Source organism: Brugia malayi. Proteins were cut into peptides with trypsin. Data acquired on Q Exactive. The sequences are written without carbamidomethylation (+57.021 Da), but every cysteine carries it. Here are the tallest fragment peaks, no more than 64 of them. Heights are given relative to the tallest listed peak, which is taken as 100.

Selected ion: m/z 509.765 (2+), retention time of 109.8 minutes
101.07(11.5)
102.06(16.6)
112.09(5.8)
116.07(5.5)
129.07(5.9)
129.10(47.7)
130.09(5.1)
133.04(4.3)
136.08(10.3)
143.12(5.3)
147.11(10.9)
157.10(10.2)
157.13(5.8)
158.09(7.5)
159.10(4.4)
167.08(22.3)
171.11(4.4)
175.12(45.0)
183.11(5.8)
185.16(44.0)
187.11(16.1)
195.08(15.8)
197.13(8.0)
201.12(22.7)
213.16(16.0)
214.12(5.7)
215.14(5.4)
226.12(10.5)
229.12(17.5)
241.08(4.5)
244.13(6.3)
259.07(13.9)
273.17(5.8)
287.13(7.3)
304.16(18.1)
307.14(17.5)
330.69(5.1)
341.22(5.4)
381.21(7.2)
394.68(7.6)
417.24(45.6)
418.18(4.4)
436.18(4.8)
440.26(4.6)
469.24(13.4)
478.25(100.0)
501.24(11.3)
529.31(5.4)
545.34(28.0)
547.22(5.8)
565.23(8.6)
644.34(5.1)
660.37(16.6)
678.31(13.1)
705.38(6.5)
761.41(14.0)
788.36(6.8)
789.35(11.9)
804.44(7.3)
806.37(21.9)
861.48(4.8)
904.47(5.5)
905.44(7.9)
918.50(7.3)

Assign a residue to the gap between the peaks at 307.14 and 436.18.
With a residue mass of 129.04, glutamate (E) matches the gap of 129.04.

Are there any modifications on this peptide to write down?
No, none.

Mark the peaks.
y1+ +K: 147.11
y2+ +C: 307.14
y3+ +E: 436.18
y4+ +E: 565.23
y5+ +L: 678.31
y6+ +Q: 806.37
y7+ +V: 905.44
b2+ +IV: 213.16
b3+ +Q: 341.22
y1-H2O+: 129.10
y1-NH3+: 130.09
y3-H2O+: 418.18
y4-H2O+: 547.22
y6-H2O+: 788.36
y6-NH3+: 789.35
y6-H2O++: 394.68
a2+: 185.16
imm(Q): 101.07
imm(E): 102.06
imm(C(cam)): 133.04

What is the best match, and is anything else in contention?
IVQLEECK
Est. probability: 99%
Other contenders: nothing close